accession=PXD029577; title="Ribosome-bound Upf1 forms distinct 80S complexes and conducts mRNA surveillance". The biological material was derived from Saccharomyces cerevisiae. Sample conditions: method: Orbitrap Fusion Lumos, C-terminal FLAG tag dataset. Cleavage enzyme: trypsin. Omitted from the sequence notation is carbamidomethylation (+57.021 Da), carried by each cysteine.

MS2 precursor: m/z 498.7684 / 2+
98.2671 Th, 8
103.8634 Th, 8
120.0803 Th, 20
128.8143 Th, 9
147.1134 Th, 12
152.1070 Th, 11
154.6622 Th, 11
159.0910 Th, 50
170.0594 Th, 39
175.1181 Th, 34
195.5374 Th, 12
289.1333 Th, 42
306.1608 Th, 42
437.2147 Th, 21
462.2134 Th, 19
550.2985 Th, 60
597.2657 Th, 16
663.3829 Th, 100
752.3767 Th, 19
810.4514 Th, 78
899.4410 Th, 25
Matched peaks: 175.1181 -> y1; 437.2147 -> y3; 550.2985 -> y4; 663.3829 -> y5; 810.4514 -> y6; 306.1608 -> a2; 120.0803 -> F immonium; 159.0910 -> W immonium
Assignment: WFLIFDR
Match confidence: almost certain, 99%
Could also be: none
Modifications: none
Elemental formula: C51H69N11O10
Calculated mass: 995.5229 Da
Mass error: -0.6 ppm
Intensity explained: 64%
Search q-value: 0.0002
Precursor neutral mass: 995.522 Da
Stretches of unproven order: F5-D6